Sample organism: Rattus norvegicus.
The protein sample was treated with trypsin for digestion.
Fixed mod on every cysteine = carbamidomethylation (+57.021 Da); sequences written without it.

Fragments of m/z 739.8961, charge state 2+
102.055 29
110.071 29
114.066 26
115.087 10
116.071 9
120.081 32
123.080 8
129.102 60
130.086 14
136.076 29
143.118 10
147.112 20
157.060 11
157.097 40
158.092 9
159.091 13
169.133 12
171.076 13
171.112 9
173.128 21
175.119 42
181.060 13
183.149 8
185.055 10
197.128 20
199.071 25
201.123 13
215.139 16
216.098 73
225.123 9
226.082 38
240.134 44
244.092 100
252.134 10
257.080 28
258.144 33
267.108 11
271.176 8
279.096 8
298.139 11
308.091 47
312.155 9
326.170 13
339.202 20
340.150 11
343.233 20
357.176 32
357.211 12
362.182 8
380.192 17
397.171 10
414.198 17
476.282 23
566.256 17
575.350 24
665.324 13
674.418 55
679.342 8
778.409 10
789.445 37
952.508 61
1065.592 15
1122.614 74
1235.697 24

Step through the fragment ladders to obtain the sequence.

Precursor m/z = 739.8961, charge = 2+, neutral mass = 1477.778 Da.

The y series goes from the C-terminus, and its starting value is water plus a proton (19.018):
y1 175.119: +156.101 = R
y? 476.282: +301.163 = a gap, not read here
y? 575.350: +99.068 = V
y? 674.418: +99.068 = V
y? 789.445: +115.027 = D
y? 952.508: +163.063 = Y
y? 1065.592: +113.084 = L/I
y? 1122.614: +57.022 = G
y? 1235.697: +113.083 = L/I
The whole peptide (MH+) lies 243.09 above the last y ion, matching a gap, perhaps D + Q, or E + N, or G + W

Starting from a proton (1.007), the b series reads from the N-terminus:
b2 244.092: +243.085 = a gap, perhaps D + Q, or E + N, or G + W
b3 357.176: +113.084 = L/I
b4 414.198: +57.022 = G

That gives <gap 243.085>LGLYDVV<gap 301.163>R; these steps do not settle the rest. Leu and Ile weigh the same, so both are written L.

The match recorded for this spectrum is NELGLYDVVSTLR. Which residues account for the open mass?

The gap of 243.085 is NE, calculated 243.086.
The gap of 301.163 is STL, calculated 301.164.
Whole peptide: calculated 1477.778 Da, measured 1477.778.

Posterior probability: 99%
Peaks accounted for:
immonium E 102.06
immonium Y 136.08
LG-CO internal 143.12
y1-NH3 158.09
LG internal 171.11
y1 175.12
TL-H2O internal 197.13
TL internal 215.14
a2 216.10
b2-H2O 226.08
b2 244.09
y2-NH3 271.18
YD internal 279.10
b3-NH3 340.15
b3 357.18
b4-NH3 397.17
b4 414.20
y4 476.28
y5 575.35
y6 674.42
y7 789.45
y8 952.51
y9 1065.59
y10 1122.61
y11 1235.70